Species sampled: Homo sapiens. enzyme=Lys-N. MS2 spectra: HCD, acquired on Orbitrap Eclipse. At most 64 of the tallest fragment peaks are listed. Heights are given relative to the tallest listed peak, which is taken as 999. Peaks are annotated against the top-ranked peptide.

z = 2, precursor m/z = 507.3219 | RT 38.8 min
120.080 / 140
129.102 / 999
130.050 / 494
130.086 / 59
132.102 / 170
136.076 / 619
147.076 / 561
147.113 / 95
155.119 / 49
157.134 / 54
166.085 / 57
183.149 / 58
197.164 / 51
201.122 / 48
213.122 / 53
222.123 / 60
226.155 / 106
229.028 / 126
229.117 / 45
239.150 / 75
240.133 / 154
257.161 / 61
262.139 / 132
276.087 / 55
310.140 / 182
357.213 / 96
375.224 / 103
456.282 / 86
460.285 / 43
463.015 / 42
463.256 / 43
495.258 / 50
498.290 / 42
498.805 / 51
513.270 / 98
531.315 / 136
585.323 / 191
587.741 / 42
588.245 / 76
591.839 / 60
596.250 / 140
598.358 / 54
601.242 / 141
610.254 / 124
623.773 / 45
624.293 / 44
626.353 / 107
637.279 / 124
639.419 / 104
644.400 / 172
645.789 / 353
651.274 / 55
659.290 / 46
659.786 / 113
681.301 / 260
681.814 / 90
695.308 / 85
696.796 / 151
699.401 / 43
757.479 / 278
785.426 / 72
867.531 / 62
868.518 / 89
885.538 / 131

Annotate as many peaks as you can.
129.102 is y1-18, 757.479 is y7, 644.400 is y6, 240.133 is b2-17, 531.315 is y5, 262.139 is y2, 885.538 is y8, 639.419 is b6, 375.224 is y3, 357.213 is y3-18, 147.113 is y1, 868.518 is y8-17, 456.282 is y4-18, 239.150 is b2-18, 867.531 is b8, 257.161 is b2, 130.086 is y1-17, 498.805 is prec-17^2+

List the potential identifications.
1. KQILGVIDK, probability 0.99

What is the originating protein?
Caprin-1 (CAPRIN1, Q14444), residues 55 to 63.

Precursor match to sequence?
+1.1 ppm, based on a calculated m/z of 507.3213.

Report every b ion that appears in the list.
b2, b6 and b8.

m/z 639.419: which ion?
m/z 639.419 corresponds to b6, i.e. the first 6 residues (KQILGV), charge 1+.